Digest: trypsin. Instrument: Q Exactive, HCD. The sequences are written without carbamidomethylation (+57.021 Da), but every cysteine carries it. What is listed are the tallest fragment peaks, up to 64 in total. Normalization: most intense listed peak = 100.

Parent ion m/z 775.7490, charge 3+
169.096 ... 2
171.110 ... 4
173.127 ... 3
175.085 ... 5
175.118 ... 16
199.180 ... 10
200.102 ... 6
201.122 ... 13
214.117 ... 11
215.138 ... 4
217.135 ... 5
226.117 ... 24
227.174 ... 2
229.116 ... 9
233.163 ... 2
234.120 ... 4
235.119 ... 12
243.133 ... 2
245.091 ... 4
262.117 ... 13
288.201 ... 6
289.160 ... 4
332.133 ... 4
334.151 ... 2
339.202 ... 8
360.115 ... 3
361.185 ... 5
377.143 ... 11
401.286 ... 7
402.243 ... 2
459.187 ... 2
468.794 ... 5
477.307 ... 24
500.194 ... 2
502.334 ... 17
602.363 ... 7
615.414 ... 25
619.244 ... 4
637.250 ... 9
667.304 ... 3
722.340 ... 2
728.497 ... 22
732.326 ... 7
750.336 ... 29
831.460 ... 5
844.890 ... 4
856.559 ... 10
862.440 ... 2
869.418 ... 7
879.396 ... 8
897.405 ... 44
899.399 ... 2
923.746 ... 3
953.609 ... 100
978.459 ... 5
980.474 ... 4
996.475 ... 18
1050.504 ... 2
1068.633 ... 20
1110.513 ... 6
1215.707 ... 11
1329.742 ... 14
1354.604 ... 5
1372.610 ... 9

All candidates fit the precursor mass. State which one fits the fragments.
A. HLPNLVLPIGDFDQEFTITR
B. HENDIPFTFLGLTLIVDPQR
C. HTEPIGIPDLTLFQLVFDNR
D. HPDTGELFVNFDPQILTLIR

Option D. How many b and y ions does each candidate match? 1 for A, 1 for B, 2 for C and 19 for D.

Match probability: 99%
Marked peaks:
  175.12 y(1)
  288.20 y(2)
  401.29 y(3)
  502.33 y(4)
  615.41 y(5)
  728.50 y(6)
  856.56 y(7)
  953.61 y(8)
  477.31 y(8)^2
  1068.63 y(9)
  1215.71 y(10)
  1329.74 y(11)
  235.12 b(2)
  637.25 b(6)
  750.34 b(7)
  897.41 b(8)
  996.48 b(9)
  1110.51 b(10)
  1372.61 b(12)
  468.79 y(8)-NH3^2
  332.13 b(3)-H2O
  619.24 b(6)-H2O
  732.33 b(7)-H2O
  879.40 b(8)-H2O
  978.46 b(9)-H2O
  1354.60 b(12)-H2O
  722.34 a(7)
  199.18 int(IL-CO)
  214.12 int(VN)
  215.14 int(LT)
  226.12 int(PQ)
  227.17 int(IL)
  243.13 int(EL)
  262.12 int(NF)
  339.20 int(PQI)
  361.19 int(FVN)
  377.14 int(NFD)
  500.19 int(PDTGE)